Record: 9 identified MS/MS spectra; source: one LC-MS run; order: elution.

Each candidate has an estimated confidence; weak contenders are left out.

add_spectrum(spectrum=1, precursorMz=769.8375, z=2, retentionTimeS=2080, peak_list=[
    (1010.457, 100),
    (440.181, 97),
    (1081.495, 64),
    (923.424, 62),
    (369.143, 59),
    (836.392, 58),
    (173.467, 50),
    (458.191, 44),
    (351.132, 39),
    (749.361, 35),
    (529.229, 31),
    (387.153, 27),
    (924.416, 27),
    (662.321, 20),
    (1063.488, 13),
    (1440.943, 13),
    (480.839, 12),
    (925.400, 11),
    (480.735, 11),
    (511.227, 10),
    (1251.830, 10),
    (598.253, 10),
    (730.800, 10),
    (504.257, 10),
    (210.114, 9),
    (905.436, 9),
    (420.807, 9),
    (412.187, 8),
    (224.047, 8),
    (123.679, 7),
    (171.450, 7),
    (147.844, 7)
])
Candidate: [Gln->pyro-Glu]-QSSTAASSSSSANSGAR
Reliability: confident, 99%
Other possibilities: n/a
What each peak is: 369.143 = b4-H2O, 387.153 = b4, 440.181 = b5-H2O, 458.191 = b5, 504.257 = y5, 529.229 = b6, 598.253 = b7-H2O, 662.321 = y7, 749.361 = y8, 836.392 = y9, 923.424 = y10, 1010.457 = y11, 1063.488 = y12-H2O, 1081.495 = y12

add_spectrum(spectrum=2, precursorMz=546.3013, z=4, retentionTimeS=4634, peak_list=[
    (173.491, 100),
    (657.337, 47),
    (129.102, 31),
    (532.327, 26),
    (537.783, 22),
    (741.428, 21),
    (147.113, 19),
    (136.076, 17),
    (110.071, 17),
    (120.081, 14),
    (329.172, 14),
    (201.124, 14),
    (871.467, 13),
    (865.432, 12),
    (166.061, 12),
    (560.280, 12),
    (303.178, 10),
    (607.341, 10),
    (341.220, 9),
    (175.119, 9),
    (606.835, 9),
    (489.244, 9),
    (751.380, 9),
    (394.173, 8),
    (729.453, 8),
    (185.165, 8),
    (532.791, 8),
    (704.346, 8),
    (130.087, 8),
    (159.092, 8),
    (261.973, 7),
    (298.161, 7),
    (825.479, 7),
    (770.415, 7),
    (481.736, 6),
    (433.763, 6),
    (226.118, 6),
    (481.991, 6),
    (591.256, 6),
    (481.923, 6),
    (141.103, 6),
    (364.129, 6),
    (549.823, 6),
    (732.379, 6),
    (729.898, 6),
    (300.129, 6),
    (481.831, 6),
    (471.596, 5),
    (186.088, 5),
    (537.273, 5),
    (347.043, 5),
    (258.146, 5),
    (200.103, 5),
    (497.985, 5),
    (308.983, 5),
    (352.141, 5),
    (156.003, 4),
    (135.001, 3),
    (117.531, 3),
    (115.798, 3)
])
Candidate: DKLKSELVANNVTLPAGEQR
Reliability: fairly confident, 90%
Other possibilities: n/a
What each peak is: 175.119 = y1, 226.118 = b2-H2O, 300.129 = int(ANN), 303.178 = y2, 329.172 = y6^2+, 471.596 = b13^3+, 489.244 = y4, 560.280 = y5, 606.835 = b11^2+, 607.341 = b11^2+ isotope, 657.337 = y6, 770.415 = y7, 871.467 = y8

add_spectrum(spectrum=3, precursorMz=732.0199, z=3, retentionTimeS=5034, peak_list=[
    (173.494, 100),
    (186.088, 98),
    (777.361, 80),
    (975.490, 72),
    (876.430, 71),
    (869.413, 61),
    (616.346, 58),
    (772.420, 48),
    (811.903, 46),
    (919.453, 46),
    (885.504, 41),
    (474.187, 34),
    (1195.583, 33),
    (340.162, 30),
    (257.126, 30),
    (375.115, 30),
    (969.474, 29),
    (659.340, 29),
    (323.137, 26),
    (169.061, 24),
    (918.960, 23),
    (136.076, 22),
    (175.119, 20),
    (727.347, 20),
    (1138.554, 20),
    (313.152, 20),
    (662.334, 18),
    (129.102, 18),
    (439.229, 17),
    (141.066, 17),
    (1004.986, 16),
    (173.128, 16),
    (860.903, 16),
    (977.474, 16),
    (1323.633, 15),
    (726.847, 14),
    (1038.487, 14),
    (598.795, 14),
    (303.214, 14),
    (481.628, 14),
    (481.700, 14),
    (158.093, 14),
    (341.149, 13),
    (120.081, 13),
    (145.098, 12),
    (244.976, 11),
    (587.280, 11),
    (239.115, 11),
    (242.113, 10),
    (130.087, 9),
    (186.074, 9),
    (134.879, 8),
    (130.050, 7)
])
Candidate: ANATVDGLEQGYVVC[Carboxymethyl]PSEKR
Reliability: confident, 99%
Other possibilities: n/a
What each peak is: 136.076 = Imm-Y, 158.093 = a2, 169.061 = b2-NH3, 175.119 = y1, 186.088 = b2, 239.115 = b3-H2O, 257.126 = b3, 303.214 = y2, 340.162 = b4-H2O, 341.149 = b4-NH3, 439.229 = b5-H2O, 616.346 = y5, 662.334 = y11^2+, 726.847 = y12^2+, 727.347 = y12^2+ isotope, 777.361 = y6, 811.903 = y14^2+, 860.903 = y15-NH3^2+, 869.413 = y15^2+, 876.430 = y7, 918.960 = y16^2+, 969.474 = y17^2+, 975.490 = y8, 1004.986 = y18^2+, 1038.487 = b11-H2O, 1138.554 = y9, 1195.583 = y10, 1323.633 = y11

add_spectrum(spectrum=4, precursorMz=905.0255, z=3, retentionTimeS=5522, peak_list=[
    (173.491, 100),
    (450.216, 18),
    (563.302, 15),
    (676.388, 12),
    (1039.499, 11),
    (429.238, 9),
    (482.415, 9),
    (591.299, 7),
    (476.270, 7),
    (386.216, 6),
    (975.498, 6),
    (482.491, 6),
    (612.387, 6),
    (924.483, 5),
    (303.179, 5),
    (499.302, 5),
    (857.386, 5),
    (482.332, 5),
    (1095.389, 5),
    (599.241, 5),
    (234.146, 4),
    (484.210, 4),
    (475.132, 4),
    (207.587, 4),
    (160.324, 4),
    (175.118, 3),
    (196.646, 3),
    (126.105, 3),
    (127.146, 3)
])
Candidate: [Gln->pyro-Glu]-QKDEDDEEEEDDDVDTM[Oxidation]LIM[Oxidation]QR
Reliability: fairly confident, 90%
Other possibilities: n/a
What each peak is: 175.118 = y1, 303.179 = y2, 386.216 = y3-CH4SO, 450.216 = y3, 475.132 = int(DEDD), 484.210 = b4, 499.302 = y4-CH4SO, 563.302 = y4, 599.241 = b5, 612.387 = y5-CH4SO, 676.388 = y5, 924.483 = y7, 975.498 = y8-CH4SO, 1039.499 = y8

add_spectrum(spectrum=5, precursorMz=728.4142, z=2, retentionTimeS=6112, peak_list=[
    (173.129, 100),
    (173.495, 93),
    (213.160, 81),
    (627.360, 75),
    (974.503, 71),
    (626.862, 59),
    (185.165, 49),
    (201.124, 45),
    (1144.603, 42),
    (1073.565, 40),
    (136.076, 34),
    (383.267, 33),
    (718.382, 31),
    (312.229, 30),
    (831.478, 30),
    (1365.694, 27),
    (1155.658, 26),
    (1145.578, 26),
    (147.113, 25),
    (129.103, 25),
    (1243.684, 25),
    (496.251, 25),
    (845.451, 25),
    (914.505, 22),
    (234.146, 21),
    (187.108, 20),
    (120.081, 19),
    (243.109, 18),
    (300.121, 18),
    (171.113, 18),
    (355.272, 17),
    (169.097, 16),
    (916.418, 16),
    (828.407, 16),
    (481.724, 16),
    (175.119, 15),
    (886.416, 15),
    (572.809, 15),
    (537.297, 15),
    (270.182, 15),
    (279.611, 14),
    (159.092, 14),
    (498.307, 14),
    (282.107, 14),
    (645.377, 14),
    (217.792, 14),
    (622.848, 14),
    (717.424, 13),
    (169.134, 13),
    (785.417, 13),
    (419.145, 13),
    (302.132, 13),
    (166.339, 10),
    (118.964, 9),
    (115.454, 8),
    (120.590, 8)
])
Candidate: LVVAVEEAFTHIK
Reliability: confident, 99%
Other possibilities: n/a
What each peak is: 120.081 = Imm-F, 129.103 = y1-H2O, 147.113 = y1, 185.165 = a2, 213.160 = b2, 270.182 = int(VVA), 312.229 = b3, 355.272 = a4, 383.267 = b4, 498.307 = y4, 572.809 = y10^2+, 627.360 = y5-H2O, 645.377 = y5, 845.451 = y7, 974.503 = y8, 1073.565 = y9, 1144.603 = y10, 1243.684 = y11

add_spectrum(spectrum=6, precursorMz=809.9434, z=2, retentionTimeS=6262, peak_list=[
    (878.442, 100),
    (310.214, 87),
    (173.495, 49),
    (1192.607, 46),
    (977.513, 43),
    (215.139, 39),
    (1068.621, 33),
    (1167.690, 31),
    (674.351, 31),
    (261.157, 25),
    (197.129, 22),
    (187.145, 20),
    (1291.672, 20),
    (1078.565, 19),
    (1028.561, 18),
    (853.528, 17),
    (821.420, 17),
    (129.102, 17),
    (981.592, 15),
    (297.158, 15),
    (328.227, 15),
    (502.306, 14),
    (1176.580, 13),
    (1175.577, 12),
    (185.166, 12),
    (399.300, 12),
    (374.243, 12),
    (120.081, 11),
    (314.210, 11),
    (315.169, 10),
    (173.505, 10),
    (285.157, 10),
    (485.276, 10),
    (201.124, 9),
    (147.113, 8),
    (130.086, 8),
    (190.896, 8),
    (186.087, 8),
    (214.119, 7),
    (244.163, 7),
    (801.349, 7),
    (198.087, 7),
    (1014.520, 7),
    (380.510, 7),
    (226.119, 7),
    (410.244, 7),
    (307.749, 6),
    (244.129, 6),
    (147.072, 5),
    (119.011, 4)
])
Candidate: LTIVNTVGFGDQINK
Reliability: confident, 99%
Other possibilities: n/a
What each peak is: 120.081 = Imm-F, 129.102 = y1-H2O, 130.086 = y1-NH3, 147.113 = y1, 187.145 = a2, 197.129 = b2-H2O, 201.124 = int(TV), 214.119 = int(VN), 215.139 = b2, 244.129 = y2-NH3, 261.157 = y2, 297.158 = int(VNT-H2O), 310.214 = b3-H2O, 314.210 = int(TIV), 315.169 = int(VNT), 328.227 = b3, 374.243 = y3, 485.276 = y4-NH3, 502.306 = y4, 674.351 = y6, 821.420 = y7, 878.442 = y8, 977.513 = y9, 1078.565 = y10, 1175.577 = y11-NH3, 1176.580 = y11-NH3 isotope, 1192.607 = y11, 1291.672 = y12

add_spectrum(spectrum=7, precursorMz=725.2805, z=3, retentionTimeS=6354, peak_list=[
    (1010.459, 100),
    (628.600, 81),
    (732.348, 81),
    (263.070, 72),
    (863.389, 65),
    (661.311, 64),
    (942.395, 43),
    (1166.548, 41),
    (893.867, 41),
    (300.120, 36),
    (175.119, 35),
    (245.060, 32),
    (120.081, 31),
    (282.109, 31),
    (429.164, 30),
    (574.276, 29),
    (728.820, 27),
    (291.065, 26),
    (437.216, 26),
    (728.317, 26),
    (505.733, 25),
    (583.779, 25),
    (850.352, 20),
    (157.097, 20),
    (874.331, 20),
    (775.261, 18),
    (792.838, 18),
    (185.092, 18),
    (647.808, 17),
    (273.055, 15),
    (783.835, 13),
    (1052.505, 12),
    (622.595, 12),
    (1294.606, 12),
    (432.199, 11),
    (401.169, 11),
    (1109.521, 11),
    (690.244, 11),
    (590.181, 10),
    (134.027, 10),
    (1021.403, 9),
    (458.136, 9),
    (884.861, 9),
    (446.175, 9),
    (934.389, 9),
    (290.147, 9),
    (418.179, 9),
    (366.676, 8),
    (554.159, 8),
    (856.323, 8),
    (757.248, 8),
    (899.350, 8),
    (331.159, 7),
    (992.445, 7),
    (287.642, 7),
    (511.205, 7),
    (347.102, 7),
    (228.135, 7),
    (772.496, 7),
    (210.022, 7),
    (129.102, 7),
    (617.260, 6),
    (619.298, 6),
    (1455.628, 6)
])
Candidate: EC[Carboxymethyl]PSDEC[Carboxymethyl]GAGVFMASHFDR
Reliability: confident, 99%
Other possibilities: n/a
What each peak is: 120.081 = Imm-F, 129.102 = int(GV-CO), 157.097 = int(GV), 175.119 = y1, 185.092 = int(PS), 228.135 = int(AGV), 263.070 = a2, 273.055 = b2-H2O, 282.109 = int(PSD-H2O), 287.642 = y4^2+, 290.147 = y2, 291.065 = b2, 300.120 = int(PSD), 331.159 = y5^2+, 347.102 = int(C[Carboxymethyl]GAG), 366.676 = y6^2+, 429.164 = int(PSDE), 432.199 = y7^2+, 437.216 = y3, 505.733 = y8^2+, 574.276 = y4, 583.779 = y10^2+, 590.181 = b5, 619.298 = y11^2+, 628.600 = y17^3+, 647.808 = y12^2+, 661.311 = y5, 728.317 = y13^2+, 728.820 = y13^2+ isotope, 732.348 = y6, 783.835 = y14-H2O^2+, 792.838 = y14^2+, 850.352 = y15^2+, 863.389 = y7, 884.861 = y16-H2O^2+, 893.867 = y16^2+, 942.395 = y17^2+, 992.445 = y8-H2O, 1010.459 = y8, 1109.521 = y9, 1166.548 = y10, 1294.606 = y12, 1455.628 = y13

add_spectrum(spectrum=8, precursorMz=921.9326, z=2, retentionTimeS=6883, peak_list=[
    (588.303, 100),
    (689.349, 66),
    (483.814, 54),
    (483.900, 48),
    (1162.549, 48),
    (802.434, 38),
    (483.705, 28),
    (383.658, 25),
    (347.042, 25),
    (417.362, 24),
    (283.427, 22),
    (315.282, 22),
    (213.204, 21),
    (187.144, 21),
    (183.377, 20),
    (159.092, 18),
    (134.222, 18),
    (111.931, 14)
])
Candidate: LTDFGFC[Carboxymethyl]AQITPEQSK
Reliability: fairly confident, 90%
Other possibilities: n/a
What each peak is: 187.144 = a2, 588.303 = y5, 689.349 = y6, 802.434 = y7, 1162.549 = y10

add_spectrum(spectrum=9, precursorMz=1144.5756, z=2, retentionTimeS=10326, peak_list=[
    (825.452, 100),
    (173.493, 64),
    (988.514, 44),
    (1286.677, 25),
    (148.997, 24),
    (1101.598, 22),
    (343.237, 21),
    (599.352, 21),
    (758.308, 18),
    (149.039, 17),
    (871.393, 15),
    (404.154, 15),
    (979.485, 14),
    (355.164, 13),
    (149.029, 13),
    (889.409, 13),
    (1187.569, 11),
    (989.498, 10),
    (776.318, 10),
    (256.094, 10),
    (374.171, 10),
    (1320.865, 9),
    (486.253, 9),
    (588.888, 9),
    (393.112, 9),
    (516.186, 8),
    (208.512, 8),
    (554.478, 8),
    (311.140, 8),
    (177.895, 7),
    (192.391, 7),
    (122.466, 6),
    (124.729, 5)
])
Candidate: DGTVLC[Carboxymethyl]ELINALYPEGQAPVK
Reliability: fairly confident, 90%
Other possibilities: n/a
What each peak is: 256.094 = b3-H2O, 343.237 = y3, 355.164 = b4-H2O, 486.253 = b5, 599.352 = y6, 758.308 = b7-H2O, 776.318 = b7, 825.452 = y8, 871.393 = b8-H2O, 889.409 = b8, 988.514 = y9, 1101.598 = y10, 1187.569 = b11, 1286.677 = y12

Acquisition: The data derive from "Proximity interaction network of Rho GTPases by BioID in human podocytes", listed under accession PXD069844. The sample was taken from Homo sapiens. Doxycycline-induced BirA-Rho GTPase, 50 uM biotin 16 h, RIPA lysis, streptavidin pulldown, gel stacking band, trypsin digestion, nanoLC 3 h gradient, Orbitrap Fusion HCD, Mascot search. Sample conditions: material: immortalized podocytes, streptavidin pulldown; treatment: BioID bait Rac1; genotype: nucleotide-free mutant. The peptides result from digestion with trypsin. Acquisition instrument: Orbitrap Fusion.